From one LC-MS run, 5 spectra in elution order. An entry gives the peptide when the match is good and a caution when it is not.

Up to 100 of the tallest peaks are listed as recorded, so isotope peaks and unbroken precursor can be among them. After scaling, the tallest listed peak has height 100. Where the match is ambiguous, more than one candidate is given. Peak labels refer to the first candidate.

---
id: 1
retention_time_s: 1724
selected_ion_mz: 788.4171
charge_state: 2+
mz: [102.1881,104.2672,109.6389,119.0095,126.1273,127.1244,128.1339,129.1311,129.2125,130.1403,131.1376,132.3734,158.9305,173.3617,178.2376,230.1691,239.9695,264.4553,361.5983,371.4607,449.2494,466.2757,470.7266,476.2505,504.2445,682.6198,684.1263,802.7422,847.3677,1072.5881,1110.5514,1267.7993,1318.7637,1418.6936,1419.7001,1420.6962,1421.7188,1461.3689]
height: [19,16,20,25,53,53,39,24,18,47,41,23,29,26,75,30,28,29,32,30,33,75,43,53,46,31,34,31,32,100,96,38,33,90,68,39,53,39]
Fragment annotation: 1072.59: y12, 1110.55: b11, 466.28: y4, 126.13: reporter, 127.12: reporter, 476.25: a3, 130.14: reporter, 504.24: b3, 131.14: reporter, 128.13: reporter, 449.25: y4-NH3, 230.17: intact tag, 129.13: reporter
Shortlist:
1. (+229.16)-GGC(+57.02)PGPGGAVAPPPR: 0.60

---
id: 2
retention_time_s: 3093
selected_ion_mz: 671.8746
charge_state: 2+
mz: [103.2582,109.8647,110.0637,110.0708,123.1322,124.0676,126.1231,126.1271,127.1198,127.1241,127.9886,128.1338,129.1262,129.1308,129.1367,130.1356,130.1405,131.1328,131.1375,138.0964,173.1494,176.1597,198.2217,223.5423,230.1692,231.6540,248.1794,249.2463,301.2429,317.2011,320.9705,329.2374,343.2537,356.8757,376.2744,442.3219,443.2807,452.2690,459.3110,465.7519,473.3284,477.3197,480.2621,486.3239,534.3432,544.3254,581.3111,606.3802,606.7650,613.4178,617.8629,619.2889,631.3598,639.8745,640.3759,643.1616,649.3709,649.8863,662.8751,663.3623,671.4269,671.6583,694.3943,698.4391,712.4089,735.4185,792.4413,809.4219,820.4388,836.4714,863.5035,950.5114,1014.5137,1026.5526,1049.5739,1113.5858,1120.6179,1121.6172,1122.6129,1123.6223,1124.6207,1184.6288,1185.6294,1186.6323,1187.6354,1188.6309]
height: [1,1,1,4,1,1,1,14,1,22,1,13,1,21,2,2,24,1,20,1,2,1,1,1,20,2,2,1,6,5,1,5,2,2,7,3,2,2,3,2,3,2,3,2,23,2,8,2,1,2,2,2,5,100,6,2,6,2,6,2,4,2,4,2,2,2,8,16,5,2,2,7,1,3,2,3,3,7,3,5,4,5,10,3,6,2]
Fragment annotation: 639.87: parent-CH4SO^2, 130.14: reporter, 127.12: reporter, 129.13: reporter, 230.17: intact tag, 131.14: reporter, 126.13: reporter, 128.13: reporter, 792.44: a5, 950.51: y6-CH4SO, 376.27: y1, 301.24: a1, 662.88: parent-H2O^2, 640.38: parent-CH4SO^2 13C, 329.24: b1, 820.44: b5, 459.31: y2-CH4SO, 443.28: b2, 606.38: y3-CH4SO, 735.42: y4-CH4SO, 663.36: parent-NH3^2, 130.14: reporter, 544.33: b3, 129.14: reporter, 836.47: y5-CH4SO, 1014.51: y6, 127.12: reporter, 131.13: reporter, 126.12: reporter, 129.13: reporter
Shortlist:
1. (+229.16)-VNTEFM(+15.99)K(+229.16): 0.90
Elemental formula: C54[13C]8H101N11[15N]2O17S; Calculated mass: 1341.7368 Da; Bonds covered: 5 of 6

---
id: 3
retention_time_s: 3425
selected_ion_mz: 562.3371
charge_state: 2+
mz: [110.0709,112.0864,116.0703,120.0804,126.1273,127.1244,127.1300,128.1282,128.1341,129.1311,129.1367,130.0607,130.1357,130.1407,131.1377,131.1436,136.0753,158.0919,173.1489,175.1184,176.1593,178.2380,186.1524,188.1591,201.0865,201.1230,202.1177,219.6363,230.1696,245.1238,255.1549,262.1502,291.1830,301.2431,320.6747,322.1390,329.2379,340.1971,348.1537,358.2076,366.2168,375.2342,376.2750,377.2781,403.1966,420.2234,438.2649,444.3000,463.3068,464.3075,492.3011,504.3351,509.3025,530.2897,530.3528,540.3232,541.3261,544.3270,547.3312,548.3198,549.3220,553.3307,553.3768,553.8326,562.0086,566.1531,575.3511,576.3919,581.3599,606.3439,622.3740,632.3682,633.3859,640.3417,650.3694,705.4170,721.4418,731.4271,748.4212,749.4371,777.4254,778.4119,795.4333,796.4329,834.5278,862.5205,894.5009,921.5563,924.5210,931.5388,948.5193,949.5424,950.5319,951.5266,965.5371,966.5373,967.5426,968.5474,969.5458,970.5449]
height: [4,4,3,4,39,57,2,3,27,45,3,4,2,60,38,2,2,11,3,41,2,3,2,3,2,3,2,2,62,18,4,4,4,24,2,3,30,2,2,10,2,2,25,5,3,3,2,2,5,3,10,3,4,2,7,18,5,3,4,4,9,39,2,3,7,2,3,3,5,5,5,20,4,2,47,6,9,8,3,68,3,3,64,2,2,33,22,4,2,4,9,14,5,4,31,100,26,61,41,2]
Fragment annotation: 749.44: b5, 795.43: y7, 230.17: intact tag, 130.14: reporter, 127.12: reporter, 650.37: b4, 129.13: reporter, 175.12: y1, 553.33: parent-H2O^2, 126.13: reporter, 131.14: reporter, 862.52: b6, 329.24: b1, 128.13: reporter, 301.24: a1, 632.37: y6, 245.12: y2-NH3, 158.09: y1-NH3, 492.30: b2, 358.21: y3-NH3, 549.32: b3, 721.44: a5, 731.43: b5-H2O, 622.37: a4, 931.54: b7-H2O, 112.09: imm(R-NH3), 262.15: y2, 778.41: y7-NH3, 201.12: internal TV, 128.13: reporter, 575.35: y5, 777.43: y7-H2O, 553.83: parent-H2O^2 13C, 129.14: reporter, 322.14: internal YGT, 127.13: reporter, 136.08: imm(Y), 130.14: reporter, 796.43: y7 13C, 375.23: y3, 834.53: a6, 131.14: reporter
Shortlist:
1. (+229.16)-VYGTVLSR: 0.99
Elemental formula: C48[13C]4H87N12[15N]O14; Calculated mass: 1122.6600 Da; Bonds covered: 7 of 7

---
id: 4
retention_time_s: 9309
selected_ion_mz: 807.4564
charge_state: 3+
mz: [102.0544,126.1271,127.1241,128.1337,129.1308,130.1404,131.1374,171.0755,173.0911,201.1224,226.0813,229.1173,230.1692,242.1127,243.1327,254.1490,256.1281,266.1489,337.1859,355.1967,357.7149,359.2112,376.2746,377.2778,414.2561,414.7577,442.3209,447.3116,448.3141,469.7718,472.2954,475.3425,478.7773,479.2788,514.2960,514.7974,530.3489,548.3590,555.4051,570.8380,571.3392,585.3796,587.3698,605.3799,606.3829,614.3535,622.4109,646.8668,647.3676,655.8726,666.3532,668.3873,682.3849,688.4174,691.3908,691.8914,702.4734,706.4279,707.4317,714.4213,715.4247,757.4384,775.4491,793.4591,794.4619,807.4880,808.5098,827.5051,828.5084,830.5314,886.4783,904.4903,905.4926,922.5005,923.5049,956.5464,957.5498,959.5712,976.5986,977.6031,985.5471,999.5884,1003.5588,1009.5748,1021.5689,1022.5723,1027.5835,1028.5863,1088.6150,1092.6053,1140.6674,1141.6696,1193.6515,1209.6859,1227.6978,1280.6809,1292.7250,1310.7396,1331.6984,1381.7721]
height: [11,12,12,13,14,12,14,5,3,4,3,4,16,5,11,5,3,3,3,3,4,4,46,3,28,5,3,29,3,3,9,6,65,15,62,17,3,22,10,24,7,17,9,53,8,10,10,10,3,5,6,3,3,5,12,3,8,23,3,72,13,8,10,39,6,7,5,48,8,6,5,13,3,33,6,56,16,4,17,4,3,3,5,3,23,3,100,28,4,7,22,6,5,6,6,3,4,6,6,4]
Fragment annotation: 1027.58: b7, 714.42: b4, 956.55: b6, 605.38: y4, 827.51: b5, 376.27: y1, 793.46: y6, 922.50: y7, 447.31: y2, 1028.59: b7 13C, 1021.57: y8, 706.43: y5, 548.36: y3, 1140.67: b8, 585.38: b3, 230.17: intact tag, 957.55: b6 13C, 129.13: reporter, 131.14: reporter, 904.49: y7-H2O, 715.42: b4 13C, 128.13: reporter, 130.14: reporter, 127.12: reporter, 126.13: reporter, 243.13: internal LE, 102.05: imm(E), 775.45: y6-H2O, 587.37: y4-H2O, 472.30: b2, 828.51: b5 13C, 606.38: y4 13C, 1092.61: y9, 794.46: y6 13C, 1227.70: b9, 923.50: y7 13C, 1209.69: b9-H2O, 1310.74: b10-H2O, 1141.67: b8 13C, 1003.56: y8-H2O, 688.42: y5-H2O, 1193.65: y10, 359.21: b1, 1381.77: b11-H2O, 201.12: internal LS, 229.12: internal VE, 448.31: y2 13C, 1280.68: y11, 377.28: y1 13C, 530.35: y3-H2O, 1022.57: y8 13C, 173.09: internal TA, 999.59: a7, 707.43: y5 13C, 1009.57: b7-H2O, 905.49: y7-H2O 13C
Shortlist:
1. (+229.16)-ELLELEALSTAVESTGTAK(+229.16): 0.99
Elemental formula: C100[13C]8H184N22[15N]2O37; Calculated mass: 2419.3463 Da; Bonds covered: 18 of 18

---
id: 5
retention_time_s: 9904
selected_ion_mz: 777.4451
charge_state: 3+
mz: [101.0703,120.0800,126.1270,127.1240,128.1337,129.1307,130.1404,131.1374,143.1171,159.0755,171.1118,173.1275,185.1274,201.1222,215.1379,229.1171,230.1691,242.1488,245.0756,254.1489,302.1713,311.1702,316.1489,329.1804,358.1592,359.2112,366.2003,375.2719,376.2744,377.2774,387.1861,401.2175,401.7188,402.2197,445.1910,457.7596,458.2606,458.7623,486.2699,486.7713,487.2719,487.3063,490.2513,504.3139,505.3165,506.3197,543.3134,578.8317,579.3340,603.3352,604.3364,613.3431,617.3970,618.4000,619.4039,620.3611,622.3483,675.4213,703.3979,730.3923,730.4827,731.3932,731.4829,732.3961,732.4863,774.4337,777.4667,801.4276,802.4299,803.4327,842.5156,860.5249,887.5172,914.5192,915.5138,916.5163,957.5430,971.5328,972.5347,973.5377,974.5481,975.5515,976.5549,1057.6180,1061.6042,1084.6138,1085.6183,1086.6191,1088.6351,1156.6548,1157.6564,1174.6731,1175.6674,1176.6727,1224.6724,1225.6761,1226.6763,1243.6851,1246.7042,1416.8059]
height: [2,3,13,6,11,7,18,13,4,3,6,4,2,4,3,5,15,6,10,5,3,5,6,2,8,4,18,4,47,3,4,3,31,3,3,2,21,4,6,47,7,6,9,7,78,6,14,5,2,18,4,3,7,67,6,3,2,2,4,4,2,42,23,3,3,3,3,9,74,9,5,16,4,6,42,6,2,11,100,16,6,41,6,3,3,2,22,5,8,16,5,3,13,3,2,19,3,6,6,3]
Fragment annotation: 376.27: y1, 130.14: reporter, 230.17: intact tag, 131.14: reporter, 126.13: reporter, 128.13: reporter, 129.13: reporter, 127.12: reporter, 120.08: imm(F), 1061.60: b7, 377.28: y1 13C, 675.42: y4
Shortlist:
1. (+229.16)-LLSEIEFLVNHMDLAK(+229.16): 0.90
Elemental formula: C101[13C]8H178N22[15N]2O29S; Calculated mass: 2329.3121 Da; Bonds covered: 3 of 15
Likely co-fragmented peptide: (+229.16)-EMLQALGLASIDELIEK(+229.16) [z=3] - 490.25: b2, 505.32: y2, 603.34: b3, 618.40: y3, 731.39: b4, 731.48: y4, 802.43: b5, 860.52: y5, 915.51: b6, 972.53: b7, 975.55: y6, 1085.62: b8, 1088.64: y7, 1156.65: b9, 1175.67: y8, 1243.69: b10, 1246.70: y9, 1416.81: y11

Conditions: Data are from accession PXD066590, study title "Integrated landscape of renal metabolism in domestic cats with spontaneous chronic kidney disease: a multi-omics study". Species sampled: Felis catus. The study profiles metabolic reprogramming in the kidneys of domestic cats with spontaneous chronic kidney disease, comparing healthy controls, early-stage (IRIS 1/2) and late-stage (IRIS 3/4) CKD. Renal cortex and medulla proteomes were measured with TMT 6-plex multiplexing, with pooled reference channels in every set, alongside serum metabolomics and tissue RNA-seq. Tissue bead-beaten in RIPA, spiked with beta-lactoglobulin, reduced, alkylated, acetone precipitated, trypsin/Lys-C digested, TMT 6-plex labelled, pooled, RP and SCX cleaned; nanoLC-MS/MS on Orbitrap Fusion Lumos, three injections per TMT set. Sample details: material: kidney cortex. enzyme=trypsin. Instrument | Orbitrap Fusion Lumos.